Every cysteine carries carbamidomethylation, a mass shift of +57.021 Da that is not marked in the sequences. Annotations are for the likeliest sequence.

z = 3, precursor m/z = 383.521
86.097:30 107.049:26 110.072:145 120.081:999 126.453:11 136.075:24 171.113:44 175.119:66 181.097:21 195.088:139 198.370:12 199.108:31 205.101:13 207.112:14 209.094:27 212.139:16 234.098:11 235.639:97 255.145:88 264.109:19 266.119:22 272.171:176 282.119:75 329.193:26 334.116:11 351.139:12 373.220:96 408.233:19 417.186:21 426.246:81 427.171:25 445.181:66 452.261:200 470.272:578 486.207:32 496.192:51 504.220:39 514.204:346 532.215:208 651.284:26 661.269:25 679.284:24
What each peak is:
175.119 y_1
272.171 y_2
373.220 y_3
470.272 y_4
235.639 y_4^2
195.088 b_2
282.119 b_3
445.181 b_4
532.215 b_5
679.284 b_6
255.145 y_2-NH3
452.261 y_4-H2O
264.109 b_3-H2O
427.171 b_4-H2O
514.204 b_5-H2O
661.269 b_6-H2O
417.186 a_4
504.220 a_5
651.284 a_6
171.113 int. PT-CO
181.097 int. PT-H2O
199.108 int. PT
110.072 H immonium
120.081 F immonium
136.075 Y immonium
Candidate: HGSYSFPTPR
Confidence: firm, 99%
Close rivals: none
Modifications: none | Molecular formula: C52H73N15O15 | Theoretical neutral mass: 1147.5411 Da | Bonds covered: 8 of 9 | Protein match: Helicase-like protein (SMACR_05247, A0A8S8ZWK9) | Position in protein: 818-827 | Organism: Sordaria macrospora | Observed mass: 1147.541 Da

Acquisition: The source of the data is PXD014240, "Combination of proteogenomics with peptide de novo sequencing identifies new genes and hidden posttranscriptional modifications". The sample originates from Sordaria macrospora. The sample: strain: R19027 (wild type); genotype: wild type; genome: PRJNA391581; material: mycelium; time: 7 days; medium: BMM liquid medium; method: trypsin digestion, pH 8. Proteins were subjected to digestion with trypsin.